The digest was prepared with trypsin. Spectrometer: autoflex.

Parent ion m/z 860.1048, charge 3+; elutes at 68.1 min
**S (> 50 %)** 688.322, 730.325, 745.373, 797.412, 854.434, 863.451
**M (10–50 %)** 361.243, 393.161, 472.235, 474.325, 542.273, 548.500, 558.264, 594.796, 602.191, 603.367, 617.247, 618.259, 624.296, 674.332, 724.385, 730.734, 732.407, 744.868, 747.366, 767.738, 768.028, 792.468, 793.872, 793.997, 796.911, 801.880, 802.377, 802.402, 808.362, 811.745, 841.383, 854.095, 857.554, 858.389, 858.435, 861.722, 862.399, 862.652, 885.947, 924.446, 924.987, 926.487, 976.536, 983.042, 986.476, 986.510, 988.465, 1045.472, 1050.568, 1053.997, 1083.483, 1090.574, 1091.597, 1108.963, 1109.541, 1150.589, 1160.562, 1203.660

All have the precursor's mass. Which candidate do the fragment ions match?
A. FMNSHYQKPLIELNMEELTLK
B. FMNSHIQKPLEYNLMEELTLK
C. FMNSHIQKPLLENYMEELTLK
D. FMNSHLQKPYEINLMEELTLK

D: FMNSHLQKPYEINLMEELTLK. Count the b and y ions that match: 13 for A, 21 for B, 17 for C and 23 for D.

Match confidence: almost certain, 99%
Explained peaks: 361.243 y3, 393.161 b3, 474.325 y4, 542.273 b9^2, 603.367 y5, 617.247 b5, 688.322 b11^2, 730.325 b6, 732.407 y6, 744.868 b12^2, 745.373 b12^2 iso1, 796.911 y13^2, 797.412 y13^2 iso1, 801.880 b13^2, 802.377 b13^2 iso1, 854.095 p-H2O^3, 854.434 p-NH3^3, 858.389 b7, 858.435 b14^2, 863.451 y7, 924.987 y15^2, 976.536 y8, 986.476 b8, 988.465 b16^2, 1090.574 y9, 1109.541 b18^2, 1150.589 y19^2, 1203.660 y10